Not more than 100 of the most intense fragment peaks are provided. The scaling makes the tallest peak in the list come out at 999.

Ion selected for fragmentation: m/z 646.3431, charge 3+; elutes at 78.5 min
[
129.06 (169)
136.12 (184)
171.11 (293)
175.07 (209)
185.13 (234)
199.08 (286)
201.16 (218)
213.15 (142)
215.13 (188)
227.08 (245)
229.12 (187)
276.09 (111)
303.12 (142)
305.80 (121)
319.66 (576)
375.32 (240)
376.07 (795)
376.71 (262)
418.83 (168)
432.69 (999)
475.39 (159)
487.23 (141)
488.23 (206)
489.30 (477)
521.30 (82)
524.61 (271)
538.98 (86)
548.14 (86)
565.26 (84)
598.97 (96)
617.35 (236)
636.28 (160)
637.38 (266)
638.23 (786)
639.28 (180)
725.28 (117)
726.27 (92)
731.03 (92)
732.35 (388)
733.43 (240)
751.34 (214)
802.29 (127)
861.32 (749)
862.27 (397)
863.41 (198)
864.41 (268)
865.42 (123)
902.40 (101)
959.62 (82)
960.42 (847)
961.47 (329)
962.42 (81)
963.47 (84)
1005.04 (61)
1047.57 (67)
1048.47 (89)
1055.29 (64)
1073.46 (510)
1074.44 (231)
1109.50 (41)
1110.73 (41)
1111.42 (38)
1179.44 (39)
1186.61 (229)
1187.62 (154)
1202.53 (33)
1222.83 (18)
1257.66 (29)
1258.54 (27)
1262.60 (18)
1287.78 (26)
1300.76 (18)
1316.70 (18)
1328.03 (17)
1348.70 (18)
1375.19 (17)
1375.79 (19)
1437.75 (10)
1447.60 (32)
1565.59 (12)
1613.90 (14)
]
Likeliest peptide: [+43.0058]-MQTPHILIVEDELVTR (very likely, 85%)
PTMs: carbamylation on the N-terminus; Matched intensity: 62%; Bond coverage: 12 of 15; Neutral mass: 1936.007 Da; Residues the ladder does not order: M1-Q2, T3-H5
Peak labels: [(432.69, "b7^2+"), (960.42, "y8"), (376.07, "a3 or b6^2+"), (638.23, "b5"), (861.32, "y7"), (319.66, "b5^2+"), (1073.46, "y9"), (489.30, "b8^2+"), (862.27, "y7 isotope"), (732.35, "y6"), (961.47, "y8 isotope"), (864.41, "b7"), (733.43, "y6 isotope"), (375.32, "y3"), (617.35, "y5"), (1074.44, "y9 isotope"), (1186.61, "y10"), (751.34, "b6"), (175.07, "y1"), (488.23, "y4"), (639.28, "b5 isotope"), (303.12, "b2"), (865.42, "b7 isotope"), (725.28, "b12^2+"), (276.09, "y2"), (538.98, "b9^2+")]

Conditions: For digestion, trypsin was used. Fragmentation was carried out by HCD, with Orbitrap Fusion as the instrument. Fragments were measured at unit resolution, so match them within 0.5 m/z.